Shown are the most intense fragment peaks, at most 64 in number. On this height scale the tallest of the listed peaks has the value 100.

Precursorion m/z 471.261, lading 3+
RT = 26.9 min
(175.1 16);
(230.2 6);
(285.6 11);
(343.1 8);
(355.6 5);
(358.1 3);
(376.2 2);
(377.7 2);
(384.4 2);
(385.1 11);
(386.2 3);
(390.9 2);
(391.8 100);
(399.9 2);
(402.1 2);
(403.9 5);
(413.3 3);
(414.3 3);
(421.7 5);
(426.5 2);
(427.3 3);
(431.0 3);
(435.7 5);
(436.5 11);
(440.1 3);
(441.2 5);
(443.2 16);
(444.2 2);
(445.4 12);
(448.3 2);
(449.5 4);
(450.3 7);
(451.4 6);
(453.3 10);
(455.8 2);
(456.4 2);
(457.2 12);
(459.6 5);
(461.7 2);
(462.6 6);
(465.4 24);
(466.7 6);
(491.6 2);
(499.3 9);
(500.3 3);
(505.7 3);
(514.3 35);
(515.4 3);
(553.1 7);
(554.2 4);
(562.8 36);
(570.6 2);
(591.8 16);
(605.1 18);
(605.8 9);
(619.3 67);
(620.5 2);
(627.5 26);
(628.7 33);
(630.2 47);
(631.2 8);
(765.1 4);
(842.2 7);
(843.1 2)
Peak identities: 175.1 y1; 285.6 b3(2+); 385.1 y3; 391.8 b5(2+); 414.3 b2; 421.7 y7(2+); 457.2 b6(2+); 465.4 prec-H2O(3+); 499.3 y4; 500.3 y4+i; 514.3 b7(2+); 562.8 b8(2+); 619.3 b9(2+); 630.2 y5; 631.2 y5+i; 842.2 y7; 843.1 y7+i
Possible identities:
1. [+229.1629]-PSRPDMNPIR [very strong]
Modified residues: a TMT 6/10/11-plex tag on the N-terminus
Chemical formula: C57[13C]4H103N18[15N]O17S
Calculated mass: 1410.7605 Da
Protein's organism: Mus musculus
Precursor neutral mass: 1410.761 Da
Order taken from the database: P1-S2, P4-D5

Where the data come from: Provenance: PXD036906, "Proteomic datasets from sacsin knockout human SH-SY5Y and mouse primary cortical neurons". Sample species: Mus musculus. Digestion protease: trypsin. Acquired with CID fragmentation. Fragment m/z values are accurate only to about 0.5.